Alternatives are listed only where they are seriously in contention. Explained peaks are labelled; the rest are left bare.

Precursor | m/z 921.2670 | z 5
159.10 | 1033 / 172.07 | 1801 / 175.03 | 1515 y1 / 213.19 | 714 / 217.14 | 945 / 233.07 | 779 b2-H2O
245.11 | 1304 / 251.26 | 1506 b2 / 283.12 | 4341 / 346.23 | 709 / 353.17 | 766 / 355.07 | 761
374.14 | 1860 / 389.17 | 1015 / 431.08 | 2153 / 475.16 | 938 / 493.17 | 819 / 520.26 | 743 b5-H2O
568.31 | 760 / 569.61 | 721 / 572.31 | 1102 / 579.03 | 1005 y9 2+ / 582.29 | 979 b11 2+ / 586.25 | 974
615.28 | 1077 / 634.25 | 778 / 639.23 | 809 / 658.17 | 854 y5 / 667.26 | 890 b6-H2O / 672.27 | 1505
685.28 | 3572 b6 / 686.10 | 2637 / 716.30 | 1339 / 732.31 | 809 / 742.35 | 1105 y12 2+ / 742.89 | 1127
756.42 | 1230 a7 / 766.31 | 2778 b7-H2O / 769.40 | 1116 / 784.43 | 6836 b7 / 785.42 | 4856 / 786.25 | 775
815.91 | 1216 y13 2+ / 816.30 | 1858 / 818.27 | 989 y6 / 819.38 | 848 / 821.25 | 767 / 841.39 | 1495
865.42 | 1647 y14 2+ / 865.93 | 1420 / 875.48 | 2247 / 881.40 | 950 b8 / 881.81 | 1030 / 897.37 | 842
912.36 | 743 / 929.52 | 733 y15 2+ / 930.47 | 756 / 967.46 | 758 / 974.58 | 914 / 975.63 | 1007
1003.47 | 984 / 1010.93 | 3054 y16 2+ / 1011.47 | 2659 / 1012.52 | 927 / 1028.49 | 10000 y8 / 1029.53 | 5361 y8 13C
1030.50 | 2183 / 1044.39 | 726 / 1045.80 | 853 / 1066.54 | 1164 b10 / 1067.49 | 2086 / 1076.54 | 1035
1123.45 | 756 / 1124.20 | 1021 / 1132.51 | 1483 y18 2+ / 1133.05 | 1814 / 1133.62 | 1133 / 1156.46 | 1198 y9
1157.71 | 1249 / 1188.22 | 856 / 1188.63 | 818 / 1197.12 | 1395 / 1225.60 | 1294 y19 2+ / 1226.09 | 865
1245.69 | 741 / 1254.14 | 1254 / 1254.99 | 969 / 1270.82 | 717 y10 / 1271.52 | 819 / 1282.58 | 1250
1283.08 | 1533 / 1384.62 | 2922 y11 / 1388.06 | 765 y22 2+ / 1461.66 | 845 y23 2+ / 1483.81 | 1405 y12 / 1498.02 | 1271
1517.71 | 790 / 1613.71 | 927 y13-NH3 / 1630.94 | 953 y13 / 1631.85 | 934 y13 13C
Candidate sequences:
  LHTDAFVPGQPFELQFLVLE(cam)NEYQVFVNNKPIC(cam)QFAHR (confidence 60%)
  LHTDAFVPGQPFELQFLVLENE(cam)YQVFVNNKPIC(cam)QFAHR (confidence 5%)
Same sequence; the site is what is uncertain.
Measured neutral mass: 4601.299 Da

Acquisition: Protease: trypsin. Fragmentation technique: HCD. Fragment m/z values are accurate only to about 0.5.